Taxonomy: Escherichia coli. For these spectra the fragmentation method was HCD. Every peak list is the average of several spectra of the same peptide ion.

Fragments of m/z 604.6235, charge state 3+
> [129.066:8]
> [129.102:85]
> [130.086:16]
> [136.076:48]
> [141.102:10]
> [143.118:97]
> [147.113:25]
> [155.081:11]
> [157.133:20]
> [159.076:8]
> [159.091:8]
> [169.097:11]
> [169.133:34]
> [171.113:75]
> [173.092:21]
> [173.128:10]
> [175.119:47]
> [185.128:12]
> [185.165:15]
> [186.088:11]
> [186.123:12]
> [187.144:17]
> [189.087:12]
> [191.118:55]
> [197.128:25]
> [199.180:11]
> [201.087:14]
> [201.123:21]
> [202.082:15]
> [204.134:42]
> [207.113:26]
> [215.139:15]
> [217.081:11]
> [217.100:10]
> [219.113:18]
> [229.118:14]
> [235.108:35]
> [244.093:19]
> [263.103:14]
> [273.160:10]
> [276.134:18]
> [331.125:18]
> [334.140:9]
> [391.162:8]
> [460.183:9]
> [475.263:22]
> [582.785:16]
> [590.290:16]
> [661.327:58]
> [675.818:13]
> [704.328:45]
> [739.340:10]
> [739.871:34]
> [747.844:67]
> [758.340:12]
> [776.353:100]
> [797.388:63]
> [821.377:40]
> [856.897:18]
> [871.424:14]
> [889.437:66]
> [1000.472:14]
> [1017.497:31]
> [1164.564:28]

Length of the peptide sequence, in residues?
Peptide length = 17 residues.

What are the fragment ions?
147.113 [y1], 204.134 [y2], 475.263 [y4], 590.290 [y5], 661.327 [y6], 776.353 [y7], 889.437 [y8], 1017.497 [y9], 1164.564 [y10], 582.785 [y10++], 675.818 [y12++], 704.328 [y13++], 747.844 [y14++], 821.377 [y15++], 856.897 [y16++], 171.113 [b2], 129.102 [y1-H2O], 130.086 [y1-NH3], 186.123 [y2-H2O], 758.340 [y7-H2O], 871.424 [y8-H2O], 1000.472 [y9-NH3], 143.118 [a2], 191.118 [int AF-CO], 201.123 [int LN[+0.9840]-CO], 202.082 [int SGG], 207.113 [int FS-CO], 217.100 [int FS-H2O], 219.113 [int AF], 229.118 [int LN[+0.9840]], 235.108 [int FS], 244.093 [int GGE], 276.134 [int FQ], 331.125 [int SGGE], 334.140 [int GEF], 391.162 [int GGEF]

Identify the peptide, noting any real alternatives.
  VAFSGGEFQLN[+0.9840]ADRDGK [99%]

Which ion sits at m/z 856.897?
Assignment for m/z 856.897: y16++, i.e. the last 16 residues (AFSGGEFQLNADRDGK), charge 2+.

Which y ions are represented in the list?
y1, y2, y4, y5, y6, y7, y8, y9, y10, y12, y13, y14, y15 and y16.

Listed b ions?
b2.

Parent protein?
Protein YdgA (ydgA, P77804), residues 171 to 187.